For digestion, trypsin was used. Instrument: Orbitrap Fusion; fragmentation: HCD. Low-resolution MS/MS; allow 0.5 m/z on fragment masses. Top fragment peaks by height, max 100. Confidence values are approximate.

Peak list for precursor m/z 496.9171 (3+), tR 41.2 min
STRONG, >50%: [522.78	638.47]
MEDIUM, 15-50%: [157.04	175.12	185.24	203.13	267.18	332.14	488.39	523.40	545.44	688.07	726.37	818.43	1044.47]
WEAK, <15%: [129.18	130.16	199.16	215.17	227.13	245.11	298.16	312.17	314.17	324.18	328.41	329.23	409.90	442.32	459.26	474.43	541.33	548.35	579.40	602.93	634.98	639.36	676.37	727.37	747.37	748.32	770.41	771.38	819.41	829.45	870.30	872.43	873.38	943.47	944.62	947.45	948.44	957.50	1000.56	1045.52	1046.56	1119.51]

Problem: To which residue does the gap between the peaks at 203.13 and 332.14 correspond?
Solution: Here the gap is 129.01, a match for glutamate (E) with its residue mass of 129.04.

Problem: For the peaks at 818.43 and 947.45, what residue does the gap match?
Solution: The gap comes to 129.02. The residue that fits is glutamate (E), residue mass 129.04.

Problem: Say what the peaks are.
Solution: 157.04 y1-H2O, 175.12 y1, 203.13 b2, 314.17 b3-H2O, 332.14 b3, 409.90 y7^2, 474.43 y8^2, 522.78 y9^2, 548.35 y4, 579.40 y10^2, 634.98 y11-H2O^2, 676.37 y5, 747.37 y6, 748.32 y6+i, 818.43 y7, 819.41 y7+i, 947.45 y8, 948.44 y8+i, 1044.47 y9, 1045.52 y9+i

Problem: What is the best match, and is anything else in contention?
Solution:
- SDEIPEAAKEIMR [99%]

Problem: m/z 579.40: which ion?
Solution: The ion at m/z 579.40 is y10^2, corresponding to the last 10 residues (IPEAAKEIMR), charge 2+.

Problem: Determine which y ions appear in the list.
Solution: y1, y4, y5, y6, y7, y8, y9 and y10.